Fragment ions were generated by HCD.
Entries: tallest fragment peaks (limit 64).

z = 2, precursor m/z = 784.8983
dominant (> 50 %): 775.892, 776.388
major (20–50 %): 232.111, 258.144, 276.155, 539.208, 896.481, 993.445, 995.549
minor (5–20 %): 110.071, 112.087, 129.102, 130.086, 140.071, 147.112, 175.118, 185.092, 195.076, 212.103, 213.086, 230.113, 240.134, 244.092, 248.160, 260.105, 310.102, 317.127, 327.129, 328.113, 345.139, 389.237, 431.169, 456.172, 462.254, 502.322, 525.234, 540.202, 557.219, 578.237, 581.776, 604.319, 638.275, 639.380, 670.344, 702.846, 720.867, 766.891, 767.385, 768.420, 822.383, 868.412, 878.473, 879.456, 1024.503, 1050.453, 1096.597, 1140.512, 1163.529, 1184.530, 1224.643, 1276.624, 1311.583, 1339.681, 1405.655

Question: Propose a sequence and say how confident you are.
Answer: QTDQTVQEHLIEK - 99%

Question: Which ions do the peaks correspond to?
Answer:
mz,ion
147.112,y1
276.155,y2
389.237,y3
502.322,y4
639.380,y5
768.420,y6
896.481,y7
995.549,y8
1096.597,y9
1224.643,y10
1339.681,y11
670.344,y11(2+)
720.867,y12(2+)
230.113,b2
345.139,b3
129.102,y1-H2O
130.086,y1-NH3
258.144,y2-H2O
878.473,y7-H2O
879.456,y7-NH3
604.319,y10-NH3(2+)
212.103,b2-H2O
213.086,b2-NH3
327.129,b3-H2O
328.113,b3-NH3
456.172,b4-NH3
557.219,b5-NH3
1050.453,b9-NH3
525.234,b9-H2O(2+)
1163.529,b10-NH3
581.776,b10-H2O(2+)
1276.624,b11-NH3
1405.655,b12-NH3
702.846,b12-H2O(2+)
775.892,precursor-H2O(2+)
776.388,precursor-NH3(2+)
244.092,internal DQ
110.071,H immonium

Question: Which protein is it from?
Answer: Exportin-1 (XPO1, O14980), residues 644 to 656.

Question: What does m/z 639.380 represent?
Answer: The peak at m/z 639.380 is the ion y5, which here means the last 5 residues (HLIEK), charge 1+.